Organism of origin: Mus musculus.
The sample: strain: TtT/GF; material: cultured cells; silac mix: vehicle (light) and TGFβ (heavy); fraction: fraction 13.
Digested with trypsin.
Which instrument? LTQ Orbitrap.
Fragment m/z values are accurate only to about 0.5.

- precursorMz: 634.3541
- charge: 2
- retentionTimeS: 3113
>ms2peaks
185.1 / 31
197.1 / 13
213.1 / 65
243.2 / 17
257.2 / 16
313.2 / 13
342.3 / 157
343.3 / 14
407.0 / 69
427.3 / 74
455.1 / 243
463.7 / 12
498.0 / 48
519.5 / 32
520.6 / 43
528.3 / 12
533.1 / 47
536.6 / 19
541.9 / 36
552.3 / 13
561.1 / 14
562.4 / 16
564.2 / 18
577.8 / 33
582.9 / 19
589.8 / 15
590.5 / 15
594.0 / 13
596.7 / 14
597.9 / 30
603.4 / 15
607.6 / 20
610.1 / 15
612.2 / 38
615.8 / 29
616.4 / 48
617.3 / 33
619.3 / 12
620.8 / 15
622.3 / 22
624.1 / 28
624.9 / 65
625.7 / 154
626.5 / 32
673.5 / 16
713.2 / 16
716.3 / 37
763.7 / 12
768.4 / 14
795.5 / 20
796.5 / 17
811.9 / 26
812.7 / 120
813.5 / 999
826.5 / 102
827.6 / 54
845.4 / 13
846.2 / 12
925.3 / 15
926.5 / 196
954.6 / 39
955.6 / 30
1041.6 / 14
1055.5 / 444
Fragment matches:
716.3	y6
926.5	y8 +IP
1055.5	y9 +E
577.8	y10++ +V
213.1	b2 +IV
342.3	b3 +E
185.1	a2
427.3	a4
455.1	y4 or b4
813.5	y7 or b7
Proposed peptide: IVEIPFNSTNK[Label:13C(6)]
Confidence: 99%
Mods: a heavy SILAC label on K11
Calculated mass: 1266.6915 Da
Bond coverage: 4 of 10
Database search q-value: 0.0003
Taxon: Mus musculus
Precursor neutral mass: 1266.694 Da